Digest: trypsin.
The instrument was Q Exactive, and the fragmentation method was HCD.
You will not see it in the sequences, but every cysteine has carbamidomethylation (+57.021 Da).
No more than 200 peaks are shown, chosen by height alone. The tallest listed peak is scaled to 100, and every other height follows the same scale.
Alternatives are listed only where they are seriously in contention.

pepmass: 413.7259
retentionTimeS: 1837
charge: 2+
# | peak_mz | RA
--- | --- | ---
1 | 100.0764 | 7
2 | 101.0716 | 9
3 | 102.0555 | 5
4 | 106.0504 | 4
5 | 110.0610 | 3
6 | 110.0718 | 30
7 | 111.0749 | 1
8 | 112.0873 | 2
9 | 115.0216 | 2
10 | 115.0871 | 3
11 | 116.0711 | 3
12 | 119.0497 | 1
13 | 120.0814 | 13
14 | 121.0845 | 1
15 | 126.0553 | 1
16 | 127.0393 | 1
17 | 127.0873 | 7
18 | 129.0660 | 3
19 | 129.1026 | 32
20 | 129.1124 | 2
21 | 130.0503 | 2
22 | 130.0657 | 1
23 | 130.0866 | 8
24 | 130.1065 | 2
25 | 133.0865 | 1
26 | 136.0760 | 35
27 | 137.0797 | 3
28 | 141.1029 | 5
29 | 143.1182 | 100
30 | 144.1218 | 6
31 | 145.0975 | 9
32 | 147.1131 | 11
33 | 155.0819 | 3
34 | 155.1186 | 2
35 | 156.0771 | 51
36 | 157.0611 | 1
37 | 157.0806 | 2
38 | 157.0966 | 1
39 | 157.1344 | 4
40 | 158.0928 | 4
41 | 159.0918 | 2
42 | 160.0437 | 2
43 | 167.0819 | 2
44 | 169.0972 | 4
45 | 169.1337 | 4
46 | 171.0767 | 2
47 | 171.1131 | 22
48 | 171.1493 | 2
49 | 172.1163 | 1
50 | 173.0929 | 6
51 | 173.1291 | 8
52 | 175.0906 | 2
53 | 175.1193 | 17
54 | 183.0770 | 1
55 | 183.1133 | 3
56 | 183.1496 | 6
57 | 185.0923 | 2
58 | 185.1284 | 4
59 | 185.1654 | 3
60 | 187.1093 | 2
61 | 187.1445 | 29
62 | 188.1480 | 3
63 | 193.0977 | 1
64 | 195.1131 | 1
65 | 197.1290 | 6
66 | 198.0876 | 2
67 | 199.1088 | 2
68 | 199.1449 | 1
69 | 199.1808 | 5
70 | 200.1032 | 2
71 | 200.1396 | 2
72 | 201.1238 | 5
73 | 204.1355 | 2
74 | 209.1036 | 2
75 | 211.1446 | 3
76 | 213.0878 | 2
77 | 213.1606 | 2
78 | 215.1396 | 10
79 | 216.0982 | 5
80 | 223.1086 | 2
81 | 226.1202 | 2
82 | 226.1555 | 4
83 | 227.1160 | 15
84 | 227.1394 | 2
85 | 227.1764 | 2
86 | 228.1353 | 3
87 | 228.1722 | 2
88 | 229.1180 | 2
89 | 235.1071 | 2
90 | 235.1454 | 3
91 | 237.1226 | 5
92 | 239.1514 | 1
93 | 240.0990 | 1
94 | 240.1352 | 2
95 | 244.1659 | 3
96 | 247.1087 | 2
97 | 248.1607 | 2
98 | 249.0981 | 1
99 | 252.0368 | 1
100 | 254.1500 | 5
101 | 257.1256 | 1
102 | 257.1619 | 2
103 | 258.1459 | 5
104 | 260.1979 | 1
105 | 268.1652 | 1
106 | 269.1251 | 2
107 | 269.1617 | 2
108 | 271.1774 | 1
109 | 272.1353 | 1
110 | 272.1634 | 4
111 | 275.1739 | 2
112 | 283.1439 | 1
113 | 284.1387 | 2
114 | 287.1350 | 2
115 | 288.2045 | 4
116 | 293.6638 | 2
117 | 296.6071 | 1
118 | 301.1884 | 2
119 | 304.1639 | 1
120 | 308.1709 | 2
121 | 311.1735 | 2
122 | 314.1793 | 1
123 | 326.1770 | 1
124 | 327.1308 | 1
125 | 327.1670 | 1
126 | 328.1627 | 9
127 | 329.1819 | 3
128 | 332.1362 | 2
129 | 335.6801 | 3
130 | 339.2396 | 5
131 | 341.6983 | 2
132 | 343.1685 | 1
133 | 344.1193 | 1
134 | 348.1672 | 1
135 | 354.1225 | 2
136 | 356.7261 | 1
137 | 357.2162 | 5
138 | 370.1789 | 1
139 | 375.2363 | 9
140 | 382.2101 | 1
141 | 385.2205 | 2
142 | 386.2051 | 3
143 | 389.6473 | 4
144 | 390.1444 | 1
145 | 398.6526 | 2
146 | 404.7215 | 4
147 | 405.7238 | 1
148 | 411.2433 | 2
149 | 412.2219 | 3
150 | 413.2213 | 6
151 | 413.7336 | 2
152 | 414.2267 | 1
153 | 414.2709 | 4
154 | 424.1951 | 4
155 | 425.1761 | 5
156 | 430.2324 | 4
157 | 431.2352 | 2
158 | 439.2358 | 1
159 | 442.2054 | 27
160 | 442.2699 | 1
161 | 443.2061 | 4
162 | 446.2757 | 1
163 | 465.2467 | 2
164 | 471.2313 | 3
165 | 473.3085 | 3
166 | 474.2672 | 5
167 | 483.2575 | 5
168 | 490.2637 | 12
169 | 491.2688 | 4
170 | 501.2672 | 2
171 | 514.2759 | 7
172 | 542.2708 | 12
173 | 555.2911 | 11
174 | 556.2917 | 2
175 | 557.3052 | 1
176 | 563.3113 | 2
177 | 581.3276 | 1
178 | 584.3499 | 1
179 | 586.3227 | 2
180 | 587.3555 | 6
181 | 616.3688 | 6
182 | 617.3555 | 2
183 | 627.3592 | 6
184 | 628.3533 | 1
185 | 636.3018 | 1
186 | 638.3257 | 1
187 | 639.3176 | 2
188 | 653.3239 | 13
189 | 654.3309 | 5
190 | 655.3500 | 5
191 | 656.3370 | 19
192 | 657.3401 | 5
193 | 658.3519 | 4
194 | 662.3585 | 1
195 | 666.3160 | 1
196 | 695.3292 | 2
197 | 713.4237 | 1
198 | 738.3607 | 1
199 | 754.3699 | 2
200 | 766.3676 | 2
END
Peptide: GITINTAH - very high
Molecular formula: C35H59N11O12; Error: +3.4 ppm; Cleavages seen: 6 of 7; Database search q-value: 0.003; Peptide ends: one end was not made by the enzyme
Matched peaks:
mz,ion
143.1182,a2
156.0771,y1
110.0718,H immonium
442.2054,y4
171.1131,b2
656.3370,y6
227.1160,y2
555.2911,y5
328.1627,y3
144.1218,a2 isotope
254.1500,b3-H2O
657.3401,y6 isotope
425.1761,y4-NH3
443.2061,y4 isotope
272.1634,b3
430.2324,int(TINT)
424.1951,y4-H2O
404.7215,prec-H2O^2+
329.1819,int(TIN)
244.1659,a3
209.1036,y2-H2O
157.0806,y1 isotope
639.3176,y6-NH3
556.2917,y5 isotope
269.1251,int(NTA-H2O)
287.1350,int(NTA)
311.1735,int(TIN-H2O)
431.2352,int(TINT) isotope
172.1163,b2 isotope
111.0749,H immonium isotope
442.2699,int(ITIN)
638.3257,y6-H2O